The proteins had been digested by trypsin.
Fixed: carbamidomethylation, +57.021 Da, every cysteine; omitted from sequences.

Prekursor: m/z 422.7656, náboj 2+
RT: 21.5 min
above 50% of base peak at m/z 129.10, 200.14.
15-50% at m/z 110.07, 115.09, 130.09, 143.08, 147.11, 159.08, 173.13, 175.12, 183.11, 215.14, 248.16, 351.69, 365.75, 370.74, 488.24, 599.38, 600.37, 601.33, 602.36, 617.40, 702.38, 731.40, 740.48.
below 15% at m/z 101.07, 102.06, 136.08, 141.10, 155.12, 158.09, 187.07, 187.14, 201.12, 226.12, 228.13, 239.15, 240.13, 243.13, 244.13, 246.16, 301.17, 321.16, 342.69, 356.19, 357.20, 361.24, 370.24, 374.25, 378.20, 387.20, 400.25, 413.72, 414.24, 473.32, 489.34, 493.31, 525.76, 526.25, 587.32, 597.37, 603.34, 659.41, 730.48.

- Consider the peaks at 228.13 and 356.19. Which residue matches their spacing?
  The difference is 128.06, which corresponds to glutamine (Q), residue mass 128.06.

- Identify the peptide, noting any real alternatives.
  NIQKITK
Match confidence: 0.99

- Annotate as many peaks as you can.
  101.07 Imm-Q
129.10 y1-H2O+
130.09 y1-NH3+
147.11 y1+
200.14 a2+
228.13 b2+
248.16 y2+
356.19 b3+
361.24 y3+
365.75 y6++
370.24 IQK internal
489.34 y4+
597.37 b5+
599.38 y5-H2O+
600.37 y5-NH3+
617.40 y5+
730.48 y6+

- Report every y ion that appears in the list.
  y1, y2, y3, y4, y5 and y6.

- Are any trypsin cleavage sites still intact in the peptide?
  missed=1; after K4.

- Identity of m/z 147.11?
  The signal at m/z 147.11 corresponds to y1+, namely the last residue (K), charge 1+.

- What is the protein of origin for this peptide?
  ATP synthase F(1) complex subunit gamma, mitochondrial (Atp5f1c, Q91VR2), residues 40 to 46.